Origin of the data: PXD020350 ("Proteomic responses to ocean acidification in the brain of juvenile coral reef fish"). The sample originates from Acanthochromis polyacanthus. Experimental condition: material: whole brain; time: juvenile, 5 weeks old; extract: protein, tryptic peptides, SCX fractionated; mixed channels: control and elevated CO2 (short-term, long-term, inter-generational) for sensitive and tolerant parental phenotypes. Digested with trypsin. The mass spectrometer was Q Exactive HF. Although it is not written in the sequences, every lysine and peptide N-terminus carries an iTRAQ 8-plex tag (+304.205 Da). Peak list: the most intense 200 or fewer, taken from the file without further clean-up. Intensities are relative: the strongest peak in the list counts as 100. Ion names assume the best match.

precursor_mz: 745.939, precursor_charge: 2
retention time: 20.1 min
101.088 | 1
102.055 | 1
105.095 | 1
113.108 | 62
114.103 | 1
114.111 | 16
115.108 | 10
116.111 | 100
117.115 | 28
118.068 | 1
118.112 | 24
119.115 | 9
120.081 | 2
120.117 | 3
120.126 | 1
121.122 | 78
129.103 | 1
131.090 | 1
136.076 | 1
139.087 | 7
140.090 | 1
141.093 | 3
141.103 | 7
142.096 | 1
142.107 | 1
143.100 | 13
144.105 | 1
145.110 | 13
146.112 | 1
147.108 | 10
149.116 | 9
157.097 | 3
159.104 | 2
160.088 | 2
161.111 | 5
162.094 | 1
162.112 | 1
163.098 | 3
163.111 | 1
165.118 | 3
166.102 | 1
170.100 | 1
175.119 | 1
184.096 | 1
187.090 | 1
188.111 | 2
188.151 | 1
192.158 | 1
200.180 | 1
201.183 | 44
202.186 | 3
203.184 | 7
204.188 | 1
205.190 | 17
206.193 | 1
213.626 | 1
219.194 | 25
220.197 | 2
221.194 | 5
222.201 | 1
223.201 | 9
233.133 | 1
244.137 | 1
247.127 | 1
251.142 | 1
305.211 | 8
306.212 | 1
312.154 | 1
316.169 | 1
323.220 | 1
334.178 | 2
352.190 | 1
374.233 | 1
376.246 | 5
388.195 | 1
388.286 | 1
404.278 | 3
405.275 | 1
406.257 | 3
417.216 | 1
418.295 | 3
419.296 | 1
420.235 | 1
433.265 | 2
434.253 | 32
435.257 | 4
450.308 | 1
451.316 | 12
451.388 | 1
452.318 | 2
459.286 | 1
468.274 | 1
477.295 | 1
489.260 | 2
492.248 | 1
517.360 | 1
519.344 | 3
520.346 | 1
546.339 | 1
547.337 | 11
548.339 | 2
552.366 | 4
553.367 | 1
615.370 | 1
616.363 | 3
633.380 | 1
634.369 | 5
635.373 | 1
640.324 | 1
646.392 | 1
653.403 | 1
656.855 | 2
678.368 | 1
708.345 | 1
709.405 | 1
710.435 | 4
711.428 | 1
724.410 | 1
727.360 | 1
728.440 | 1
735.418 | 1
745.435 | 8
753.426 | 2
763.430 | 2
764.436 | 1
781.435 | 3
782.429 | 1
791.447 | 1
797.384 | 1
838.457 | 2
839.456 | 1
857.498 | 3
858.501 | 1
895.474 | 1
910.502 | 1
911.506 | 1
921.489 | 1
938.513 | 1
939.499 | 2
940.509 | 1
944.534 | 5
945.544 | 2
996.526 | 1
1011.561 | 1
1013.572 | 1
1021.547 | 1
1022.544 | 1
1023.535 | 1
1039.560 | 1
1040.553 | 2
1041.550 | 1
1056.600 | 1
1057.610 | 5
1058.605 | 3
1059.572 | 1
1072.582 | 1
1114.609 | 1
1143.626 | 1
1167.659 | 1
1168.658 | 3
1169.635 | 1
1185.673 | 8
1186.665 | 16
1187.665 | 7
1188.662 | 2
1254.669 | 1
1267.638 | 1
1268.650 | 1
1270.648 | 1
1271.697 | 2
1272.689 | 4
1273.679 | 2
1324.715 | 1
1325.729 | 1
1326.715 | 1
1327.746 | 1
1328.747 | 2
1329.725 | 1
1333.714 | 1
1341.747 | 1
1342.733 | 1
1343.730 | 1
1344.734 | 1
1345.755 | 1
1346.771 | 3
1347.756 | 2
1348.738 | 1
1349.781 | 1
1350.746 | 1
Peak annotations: imm(E) 102.06, reporter ion 113.11, reporter ion 114.10, reporter ion 114.11, reporter ion 115.11, reporter ion 116.11, reporter ion 117.12, reporter ion 118.11, reporter ion 119.12, reporter ion 120.12, reporter ion 121.12, whole tag 305.21, whole tag M+1 306.21, a1 406.26, b1 434.25, b1 M+1 435.26, y1 451.32, y1 M+1 452.32, a2 519.34, a2 M+1 520.35, b2 547.34, b2 M+1 548.34, y2 552.37, y2 M+1 553.37, b3-H2O 616.36, b3 634.37, b3 M+1 635.37, y3 653.40, y4 710.44, b4-H2O 763.43, b4-H2O M+1 764.44, b4 781.44, b5 838.46, b5 M+1 839.46, y5 857.50, y5 M+1 858.50, a6 911.51, b6-H2O 921.49, b6 939.50, b6 M+1 940.51, y6 944.53, y6 M+1 945.54, b7-H2O 1022.54, b7 1040.55, b7 M+1 1041.55, y7 1057.61, y7 M+1 1058.61
Best candidate: EISFGTTK
Reliability: 99%
Formula: C53[13C]14H111N15[15N]2O20
Monoisotopic mass: 1489.8602 Da
Bonds covered: 7 of 7
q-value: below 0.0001
Residues whose order the peaks leave open: none